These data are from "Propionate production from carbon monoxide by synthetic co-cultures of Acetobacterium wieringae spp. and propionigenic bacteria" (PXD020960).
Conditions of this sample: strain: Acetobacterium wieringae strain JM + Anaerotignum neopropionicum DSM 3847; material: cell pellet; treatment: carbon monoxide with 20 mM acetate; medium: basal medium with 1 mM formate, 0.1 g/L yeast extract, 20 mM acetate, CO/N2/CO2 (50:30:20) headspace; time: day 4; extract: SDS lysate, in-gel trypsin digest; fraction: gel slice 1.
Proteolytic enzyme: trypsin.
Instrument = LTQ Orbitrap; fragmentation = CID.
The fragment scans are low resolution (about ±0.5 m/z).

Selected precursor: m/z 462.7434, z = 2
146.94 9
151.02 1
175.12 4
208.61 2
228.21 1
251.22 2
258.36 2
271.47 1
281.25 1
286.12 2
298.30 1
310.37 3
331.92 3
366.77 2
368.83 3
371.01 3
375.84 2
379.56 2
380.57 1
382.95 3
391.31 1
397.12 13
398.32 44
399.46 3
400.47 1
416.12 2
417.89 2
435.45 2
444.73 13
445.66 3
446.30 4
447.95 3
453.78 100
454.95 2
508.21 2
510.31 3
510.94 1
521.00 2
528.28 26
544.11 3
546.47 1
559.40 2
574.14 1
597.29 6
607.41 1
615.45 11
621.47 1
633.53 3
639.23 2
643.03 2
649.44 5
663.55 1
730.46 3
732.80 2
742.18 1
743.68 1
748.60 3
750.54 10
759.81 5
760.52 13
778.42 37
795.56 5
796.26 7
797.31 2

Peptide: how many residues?
7 amino acid residues.

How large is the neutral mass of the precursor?
Subtract 1.00728 from the m/z and multiply the result by 2: 923.472 Da.

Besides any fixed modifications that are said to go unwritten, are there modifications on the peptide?
Negative.

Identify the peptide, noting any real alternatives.
1. ERLESYK | high, 99%

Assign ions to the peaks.
146.94 [y1 +K], 310.37 [y2 +Y], 397.12 [y3 +S], 639.23 [y5 +LE], 795.56 [y6 +R], 398.32 [y6++], 286.12 [b2 +ER], 528.28 [b4 +LE], 615.45 [b5 +S], 778.42 [b6 +Y], 508.21 [y4-H2O], 510.31 [b4-H2O], 597.29 [b5-H2O], 760.52 [b6-H2O], 750.54 [a6], 453.78 [parent-H2O++]

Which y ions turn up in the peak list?
y1, y2, y3, y5 and y6.